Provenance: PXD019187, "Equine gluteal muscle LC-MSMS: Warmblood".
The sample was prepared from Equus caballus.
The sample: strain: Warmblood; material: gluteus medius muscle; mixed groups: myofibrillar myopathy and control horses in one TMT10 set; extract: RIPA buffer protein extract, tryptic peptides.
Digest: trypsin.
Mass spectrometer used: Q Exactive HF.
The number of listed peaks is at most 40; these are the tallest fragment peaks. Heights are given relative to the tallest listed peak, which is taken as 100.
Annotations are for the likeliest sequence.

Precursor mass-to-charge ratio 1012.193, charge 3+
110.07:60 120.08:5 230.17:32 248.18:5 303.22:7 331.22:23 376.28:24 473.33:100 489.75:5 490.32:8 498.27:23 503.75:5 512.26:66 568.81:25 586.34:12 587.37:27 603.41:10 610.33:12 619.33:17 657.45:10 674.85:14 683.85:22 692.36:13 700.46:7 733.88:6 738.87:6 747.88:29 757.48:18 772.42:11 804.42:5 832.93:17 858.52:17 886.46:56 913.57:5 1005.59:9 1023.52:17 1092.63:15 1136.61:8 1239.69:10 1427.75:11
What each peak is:
- y1 +K(+229.16), 376.28
- y2 +P, 473.33
- y3 +N, 587.37
- y4 +L, 700.46
- y5 +G, 757.48
- y6 +T, 858.52
- y7 +F, 1005.59
- y8 +S, 1092.63
- y9 +F, 1239.69
- y11 +GM, 1427.75
- b1 +(+229.16)-T, 331.22
- b4 +PGT, 586.34
- b5 +W, 772.42
- b6 +N, 886.46
- b7 +H, 1023.52
- b7^2, 512.26
- b8 +I, 1136.61
- b8^2, 568.81
- b9^2 +T, 619.33
- b10^2 +E, 683.85
- b11^2 +Q, 747.88
- b12^2 +I, 804.42
- b13^2 +G, 832.93
- b7-NH3^2, 503.75
- b9-H2O^2, 610.33
- b10-H2O^2, 674.85
- b11-H2O^2, 738.87
- a1, 303.22
- Imm-H, 110.07
- Imm-F, 120.08
- cleaved tag, 230.17
Interpretation: (+229.16)-TPGTWNHITEQIGMFSFTGLNPK(+229.16)
How sure: 0.99
Calculated mass: 3033.5788 Da; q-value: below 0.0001; From protein: Aspartate aminotransferase, cytoplasmic (GOT1, P08906); Position in protein: 347-369; Precursor neutral mass: 3033.557 Da; Order not fixed by the main ion series: P2-T4